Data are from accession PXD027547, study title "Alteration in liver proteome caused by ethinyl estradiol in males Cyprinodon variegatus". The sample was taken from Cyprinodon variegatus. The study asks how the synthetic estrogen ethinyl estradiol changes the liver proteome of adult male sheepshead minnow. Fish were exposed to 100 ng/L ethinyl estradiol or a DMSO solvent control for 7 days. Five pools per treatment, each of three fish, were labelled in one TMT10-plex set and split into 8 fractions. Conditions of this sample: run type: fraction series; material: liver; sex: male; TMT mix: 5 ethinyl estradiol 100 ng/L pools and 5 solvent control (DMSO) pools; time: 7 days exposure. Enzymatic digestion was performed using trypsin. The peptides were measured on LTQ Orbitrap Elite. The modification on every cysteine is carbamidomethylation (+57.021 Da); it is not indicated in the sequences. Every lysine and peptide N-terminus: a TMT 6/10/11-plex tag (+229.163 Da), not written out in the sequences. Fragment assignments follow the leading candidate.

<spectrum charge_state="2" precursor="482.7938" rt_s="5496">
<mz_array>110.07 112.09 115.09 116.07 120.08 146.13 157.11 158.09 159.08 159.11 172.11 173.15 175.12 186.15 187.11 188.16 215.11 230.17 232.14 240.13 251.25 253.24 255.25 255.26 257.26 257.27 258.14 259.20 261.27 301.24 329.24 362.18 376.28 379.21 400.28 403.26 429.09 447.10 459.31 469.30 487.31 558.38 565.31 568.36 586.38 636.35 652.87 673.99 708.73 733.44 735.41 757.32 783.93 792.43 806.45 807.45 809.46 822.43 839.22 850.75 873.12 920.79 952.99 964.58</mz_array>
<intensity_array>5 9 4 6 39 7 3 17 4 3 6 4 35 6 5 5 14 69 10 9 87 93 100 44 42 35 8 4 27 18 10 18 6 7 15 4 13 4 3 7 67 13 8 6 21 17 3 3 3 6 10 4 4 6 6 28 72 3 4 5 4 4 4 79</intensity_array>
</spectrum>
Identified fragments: y1 (175.12), y2 (232.14), y3 (379.21), y5 (565.31), y6 (636.35), b1 (329.24), b2 (400.28), b3 (487.31), b4 (586.38), b5 (733.44), y1-H2O (157.11), y1-NH3 (158.09), y2-NH3 (215.11), y3-NH3 (362.18), b3-H2O (469.30), b4-H2O (568.36), a1 (301.24), a3 (459.31), a4 (558.38), precursor (964.58), int. ASV-H2O (240.13), int. ASV (258.14), immonium R-NH3 (112.09), immonium F (120.08), cleaved tag (230.17)
Best hit: VASVFGR
Assignment confidence: 0.99
Close rivals: -
Modifications: only the fixed ones; Monoisotopic mass: 963.5705 Da; Precursor mass error: +2.7 ppm; Explained intensity: 43%; Cleavages seen: 6 of 6; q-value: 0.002; Measured neutral mass: 963.573 Da; Residues whose order the peaks leave open: none